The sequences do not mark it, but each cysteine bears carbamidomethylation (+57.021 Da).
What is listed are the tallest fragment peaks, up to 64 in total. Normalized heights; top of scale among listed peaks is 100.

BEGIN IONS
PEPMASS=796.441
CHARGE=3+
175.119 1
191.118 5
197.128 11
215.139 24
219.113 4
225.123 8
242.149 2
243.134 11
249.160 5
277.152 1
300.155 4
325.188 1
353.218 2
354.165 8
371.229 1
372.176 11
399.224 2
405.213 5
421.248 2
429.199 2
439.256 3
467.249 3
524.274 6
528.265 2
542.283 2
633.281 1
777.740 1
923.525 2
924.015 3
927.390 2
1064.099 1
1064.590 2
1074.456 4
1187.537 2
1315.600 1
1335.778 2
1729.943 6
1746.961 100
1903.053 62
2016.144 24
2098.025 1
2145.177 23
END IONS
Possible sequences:
1. EIEIGVPNAEGRLEILQIHTR: 90%
PTMs: none
Matched intensity: 86%
Bond coverage: 7 of 20
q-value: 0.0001
From protein: AAA family ATPase, CDC48 subfamily (cdc48-1, A0A060HGR4)
Taxon: Nitrososphaera viennensis
What each peak is:
- 1746.961: y15
- 1903.053: y17
- 2016.144: y18
- 215.139: a2
- 2145.177: y19
- 372.176: b3
- 197.128: int. VP
- 243.134: b2
- 354.165: b3-H2O
- 225.123: b2-H2O
- 524.274: b5-H2O
- 1729.943: y15-NH3
- 300.155: int. EIG
- 467.249: b4-H2O
- 542.283: b5
- 1335.778: y11
- 923.525: y16²⁺
- 399.224: int. EIGV
- 242.149: int. LQ
- 175.119: y1

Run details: The sample comes from Nitrososphaera viennensis EN76. Conditions of this sample: strain: EN76; material: cells; treatment: copper limitation (TETA chelator); time: 13 days; extract: TRIzol protein extract. Proteins were digested with trypsin. The peptides were measured on Q Exactive Plus. Charge deconvolution was applied to those fragments whose charge was readable.